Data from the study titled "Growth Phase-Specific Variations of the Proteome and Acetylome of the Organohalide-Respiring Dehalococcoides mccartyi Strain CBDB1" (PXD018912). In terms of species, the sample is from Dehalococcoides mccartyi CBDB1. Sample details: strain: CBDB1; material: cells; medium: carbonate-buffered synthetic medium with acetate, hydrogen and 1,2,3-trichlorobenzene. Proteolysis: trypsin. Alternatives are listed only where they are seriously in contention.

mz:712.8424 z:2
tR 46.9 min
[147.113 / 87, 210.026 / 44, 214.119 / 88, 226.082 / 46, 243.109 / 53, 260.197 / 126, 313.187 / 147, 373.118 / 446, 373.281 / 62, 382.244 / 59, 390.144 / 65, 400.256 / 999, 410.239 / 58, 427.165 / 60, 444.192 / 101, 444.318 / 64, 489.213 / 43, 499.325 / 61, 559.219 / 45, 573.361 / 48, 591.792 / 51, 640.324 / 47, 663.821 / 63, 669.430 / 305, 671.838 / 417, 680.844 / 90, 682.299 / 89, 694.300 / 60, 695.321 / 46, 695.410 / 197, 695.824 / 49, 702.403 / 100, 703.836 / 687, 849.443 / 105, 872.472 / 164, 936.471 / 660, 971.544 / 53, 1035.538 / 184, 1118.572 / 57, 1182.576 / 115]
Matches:
  QNM(ox)VSM(ox)EEALLK (firm)
PTMs: oxidation on M3 and oxidation on M6; Elemental formula: C58H101N15O22S2; Calculated monoisotopic mass: 1423.6687 Da; Error: +1.1 ppm; Matched intensity: 54%; Bond coverage: 10 of 11; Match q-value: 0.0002; Protein's organism: Dehalococcoides mccartyi; Precursor neutral mass: 1423.670 Da
Labelled peaks:
| m/z | ion |
|---|---|
| 147.113 | y1 |
| 226.082 | b2-NH3 |
| 243.109 | b2 |
| 260.197 | y2 |
| 373.118 | b3-NH3 |
| 373.281 | y3 |
| 390.144 | b3 |
| 444.318 | y4 |
| 489.213 | b4 |
| 559.219 | b5-NH3 |
| 573.361 | y5 |
| 591.792 | y10 2+ |
| 680.844 | prec-CH4SO 2+ |
| 702.403 | y6 |
| 703.836 | prec-H2O 2+ |
| 849.443 | y7 |
| 872.472 | y8-CH4SO |
| 936.471 | y8 |
| 971.544 | y9-CH4SO |
| 1035.538 | y9 |
| 1118.572 | y10-CH4SO |
| 1182.576 | y10 |